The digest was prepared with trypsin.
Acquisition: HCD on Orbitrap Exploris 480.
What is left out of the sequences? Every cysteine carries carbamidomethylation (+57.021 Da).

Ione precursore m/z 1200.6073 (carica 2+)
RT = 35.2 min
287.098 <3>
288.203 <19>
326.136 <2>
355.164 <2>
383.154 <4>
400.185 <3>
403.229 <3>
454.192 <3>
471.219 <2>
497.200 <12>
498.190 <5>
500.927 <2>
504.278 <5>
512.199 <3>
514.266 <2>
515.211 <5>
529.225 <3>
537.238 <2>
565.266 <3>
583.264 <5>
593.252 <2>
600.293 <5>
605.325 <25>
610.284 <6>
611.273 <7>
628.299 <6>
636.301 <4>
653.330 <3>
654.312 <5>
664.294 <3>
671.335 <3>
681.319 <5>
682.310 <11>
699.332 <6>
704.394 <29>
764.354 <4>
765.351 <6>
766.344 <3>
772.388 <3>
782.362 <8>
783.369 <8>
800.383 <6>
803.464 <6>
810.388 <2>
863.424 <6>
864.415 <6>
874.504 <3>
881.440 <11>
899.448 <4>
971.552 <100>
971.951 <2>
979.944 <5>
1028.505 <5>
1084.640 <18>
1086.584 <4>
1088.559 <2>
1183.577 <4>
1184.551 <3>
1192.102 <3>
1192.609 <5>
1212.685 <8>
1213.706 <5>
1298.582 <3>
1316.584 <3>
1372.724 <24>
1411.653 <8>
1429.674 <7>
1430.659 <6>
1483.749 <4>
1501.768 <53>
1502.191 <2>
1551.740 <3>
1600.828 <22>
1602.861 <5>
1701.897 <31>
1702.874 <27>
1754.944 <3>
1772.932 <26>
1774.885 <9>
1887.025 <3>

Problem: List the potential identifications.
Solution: EVDNGLATVECQLPAVVTTDLR
Certainty: confident

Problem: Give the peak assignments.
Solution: 971.552: y9; 1501.768: y13; 1701.897: y15; 704.394: y6; 1772.932: y16; 605.325: y5; 1372.724: y12; 1600.828: y14; 288.203: y2; 1084.640: y10; 497.200: b5-H2O; 881.440: b9-H2O; 682.310: b7-NH3; 1212.685: y11; 782.362: b8-H2O; 1411.653: b13-H2O; 1429.674: b13; 611.273: b6-NH3; 610.284: b6-H2O; 803.464: y7; 800.383: b8; 628.299: b6; 699.332: b7; 498.190: b5-NH3; 681.319: b7-H2O; 1192.609: prec-NH3²⁺ 13C; 1028.505: b10; 515.211: b5; 504.278: y4; 899.448: b9; 1483.749: y13-H2O; 1316.584: b12; 874.504: y8; 287.098: internal-DNG; 403.229: y3; 400.185: internal-DNGL; 772.388: a8; 1298.582: b12-H2O; 671.335: a7; 1192.102: prec-NH3²⁺; 1754.944: y16-H2O; 326.136: b3-H2O

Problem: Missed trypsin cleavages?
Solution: The peptide contains none.

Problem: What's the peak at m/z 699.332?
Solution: m/z 699.332 = b7; the first 7 residues (EVDNGLA), charge 1+.

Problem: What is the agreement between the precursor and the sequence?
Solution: m/z calculated: 1200.6074. Resulting error: -0.1 ppm.